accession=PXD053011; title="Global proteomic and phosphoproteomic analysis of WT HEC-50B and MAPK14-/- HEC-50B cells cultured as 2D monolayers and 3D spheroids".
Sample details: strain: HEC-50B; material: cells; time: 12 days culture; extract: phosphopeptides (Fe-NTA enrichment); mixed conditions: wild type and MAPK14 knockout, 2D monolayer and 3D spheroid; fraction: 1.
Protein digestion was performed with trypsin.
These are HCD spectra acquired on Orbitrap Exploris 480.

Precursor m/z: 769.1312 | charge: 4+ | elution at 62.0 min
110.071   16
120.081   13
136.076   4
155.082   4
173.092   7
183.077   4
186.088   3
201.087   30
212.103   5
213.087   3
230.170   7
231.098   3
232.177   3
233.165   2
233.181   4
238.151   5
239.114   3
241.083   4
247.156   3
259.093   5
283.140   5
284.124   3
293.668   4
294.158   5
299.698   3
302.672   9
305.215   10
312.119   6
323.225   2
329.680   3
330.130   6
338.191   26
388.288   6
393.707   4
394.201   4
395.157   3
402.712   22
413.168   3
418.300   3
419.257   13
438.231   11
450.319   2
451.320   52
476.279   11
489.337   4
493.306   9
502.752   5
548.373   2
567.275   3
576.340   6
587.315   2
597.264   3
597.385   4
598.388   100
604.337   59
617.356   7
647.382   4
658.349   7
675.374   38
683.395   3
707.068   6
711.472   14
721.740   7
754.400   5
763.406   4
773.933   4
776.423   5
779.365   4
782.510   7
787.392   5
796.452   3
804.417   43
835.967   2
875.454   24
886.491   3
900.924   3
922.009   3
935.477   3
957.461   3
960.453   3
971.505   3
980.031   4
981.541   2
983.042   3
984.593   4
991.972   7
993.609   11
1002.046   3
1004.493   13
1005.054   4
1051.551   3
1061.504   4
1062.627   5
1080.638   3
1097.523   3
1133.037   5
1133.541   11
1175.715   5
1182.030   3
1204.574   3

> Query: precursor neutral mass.
In daltons, 3072.496, from (m/z − 1.00728) × 4.

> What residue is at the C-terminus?
Lysine, K.

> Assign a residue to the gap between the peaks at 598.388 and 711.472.
The gap equals 113.084 and corresponds to leucine or isoleucine (L/I), which has a residue mass of 113.084.

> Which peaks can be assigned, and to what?
110.071 immonium H; 120.081 immonium F; 155.082 int(AT-H2O); 173.092 int(AT); 183.077 int(AE-H2O); 186.088 int(GQ); 201.087 int(AE); 212.103 int(PN); 213.087 int(TE-H2O); 231.098 int(TE); 239.114 int(TH); 241.083 int(EE-H2O); 259.093 int(EE); 283.140 int(PNA); 299.698 y2²⁺; 305.215 cleaved tag; 312.119 int(EAE-H2O); 330.130 int(EAE); 419.257 b1; 451.320 y1; 476.279 b2; 576.340 a3; 587.315 b3-NH3; 598.388 y2; 604.337 b3; 647.382 a4; 658.349 b4-NH3; 675.374 b4; 711.472 y3; 776.423 a5; 782.510 y4; 787.392 b5-NH3; 804.417 b5; 835.967 y12-H3PO4²⁺; 875.454 b6; 886.491 y13-H3PO4²⁺; 900.924 b14²⁺; 922.009 y14-H3PO4²⁺; 935.477 y13²⁺; 957.461 b15²⁺; 991.972 b16-H3PO4²⁺; 993.609 y6; 1004.493 b7; 1062.627 y7-H3PO4; 1097.523 b18-H3PO4²⁺; 1133.037 b19-H3PO4²⁺; 1133.541 b8; 1175.715 y8-H3PO4; 1182.030 b19²⁺; 1204.574 b9

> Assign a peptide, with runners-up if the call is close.
- (tmtpro)-NGQAEAEEATEQTHIS(ph)PNAIFK(tmtpro) 0.98

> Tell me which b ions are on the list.
b1, b2, b3, b4, b5, b6, b7, b8, b9, b14, b15 and b19.

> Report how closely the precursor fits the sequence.
The theoretical value, m/z 769.1335, yields a relative error of -3.0 ppm.